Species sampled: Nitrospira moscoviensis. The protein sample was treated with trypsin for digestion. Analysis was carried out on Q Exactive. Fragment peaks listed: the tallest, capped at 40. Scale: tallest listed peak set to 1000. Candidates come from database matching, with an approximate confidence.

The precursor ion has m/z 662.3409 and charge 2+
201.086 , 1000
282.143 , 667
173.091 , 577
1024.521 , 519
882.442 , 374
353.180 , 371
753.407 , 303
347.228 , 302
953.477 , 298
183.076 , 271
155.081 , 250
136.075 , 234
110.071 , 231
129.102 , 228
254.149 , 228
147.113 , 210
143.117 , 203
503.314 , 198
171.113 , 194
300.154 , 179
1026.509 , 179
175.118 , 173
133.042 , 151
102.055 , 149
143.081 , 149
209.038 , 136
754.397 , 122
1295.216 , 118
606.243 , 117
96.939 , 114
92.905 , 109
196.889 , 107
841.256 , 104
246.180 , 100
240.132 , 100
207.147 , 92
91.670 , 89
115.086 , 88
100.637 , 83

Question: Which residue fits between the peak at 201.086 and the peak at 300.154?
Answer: The residue matching the gap of 99.068 is valine (V), residue mass 99.068.

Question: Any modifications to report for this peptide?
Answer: No reportable modification.

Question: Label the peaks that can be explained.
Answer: {"y1": 147.113, "y2": 246.180, "y3": 347.228, "y5": 503.314, "y7": 753.407, "y8": 882.442, "y9": 953.477, "y10": 1024.521, "b2": 201.086, "b3": 300.154, "y1-18": 129.102, "b2-18": 183.076, "b3-18": 282.143, "b4-18": 353.180, "a1": 102.055, "a2": 173.091, "int(AA-28)": 115.086, "int(AA)": 143.081, "int(AV-28)": 143.117, "int(AV)": 171.113, "imm(Y)": 136.075}

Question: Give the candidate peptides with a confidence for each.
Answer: EAVAAESYGVTVK
Confidence in the match: 99%
Other contenders: none close

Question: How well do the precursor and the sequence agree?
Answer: The m/z should be 662.3432 in theory, so the error is -3.4 ppm.